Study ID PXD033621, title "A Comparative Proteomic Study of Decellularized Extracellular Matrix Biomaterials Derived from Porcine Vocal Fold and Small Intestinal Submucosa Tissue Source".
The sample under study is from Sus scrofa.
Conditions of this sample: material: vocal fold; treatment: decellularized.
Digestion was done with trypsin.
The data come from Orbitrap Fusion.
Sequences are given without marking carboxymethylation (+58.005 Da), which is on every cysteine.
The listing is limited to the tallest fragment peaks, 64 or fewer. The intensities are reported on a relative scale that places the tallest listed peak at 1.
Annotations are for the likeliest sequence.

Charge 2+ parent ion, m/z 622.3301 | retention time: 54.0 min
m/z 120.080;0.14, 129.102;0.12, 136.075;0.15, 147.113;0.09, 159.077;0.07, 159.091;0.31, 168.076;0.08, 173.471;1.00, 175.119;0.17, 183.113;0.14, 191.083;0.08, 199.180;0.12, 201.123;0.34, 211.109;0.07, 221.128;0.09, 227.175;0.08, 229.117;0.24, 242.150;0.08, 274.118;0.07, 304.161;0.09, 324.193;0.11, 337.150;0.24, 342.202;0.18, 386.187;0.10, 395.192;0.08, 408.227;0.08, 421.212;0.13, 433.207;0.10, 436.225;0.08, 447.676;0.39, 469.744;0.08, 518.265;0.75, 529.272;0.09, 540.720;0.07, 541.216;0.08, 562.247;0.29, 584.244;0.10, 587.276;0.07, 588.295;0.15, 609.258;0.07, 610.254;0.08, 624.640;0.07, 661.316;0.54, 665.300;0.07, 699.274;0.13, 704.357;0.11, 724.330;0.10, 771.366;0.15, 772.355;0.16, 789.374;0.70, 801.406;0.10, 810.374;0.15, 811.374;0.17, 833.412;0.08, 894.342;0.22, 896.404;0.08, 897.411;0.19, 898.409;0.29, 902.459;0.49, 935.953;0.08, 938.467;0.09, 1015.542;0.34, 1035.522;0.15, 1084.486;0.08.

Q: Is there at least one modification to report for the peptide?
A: None to report.

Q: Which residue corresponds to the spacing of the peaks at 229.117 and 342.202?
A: The spacing comes out at 113.085. That corresponds to leucine or isoleucine (L/I), residue mass 113.084.

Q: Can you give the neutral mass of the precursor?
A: First m/z − 1.00728, then × 2: 1242.646 Da.

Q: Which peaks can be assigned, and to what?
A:
ion	m/z
y1	175.119
y2	304.161
y3	433.207
y4	562.247
y5	661.316
y6	789.374
y6++	395.192
y7	902.459
y8	1015.542
b2	229.117
b3	342.202
y6-H2O	771.366
y6-H2O++	386.187
b2-H2O	211.109
b3-H2O	324.193
a2	201.123

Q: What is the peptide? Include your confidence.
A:
- EVLLQVEEER [near certain]

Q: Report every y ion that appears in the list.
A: y1, y2, y3, y4, y5, y6, y7 and y8.

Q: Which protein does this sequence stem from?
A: Myosin-11 (A0A480XQF0), residues 1883 to 1892 (shared; other genes: 15).

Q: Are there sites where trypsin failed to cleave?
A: Zero.

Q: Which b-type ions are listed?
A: b2 and b3.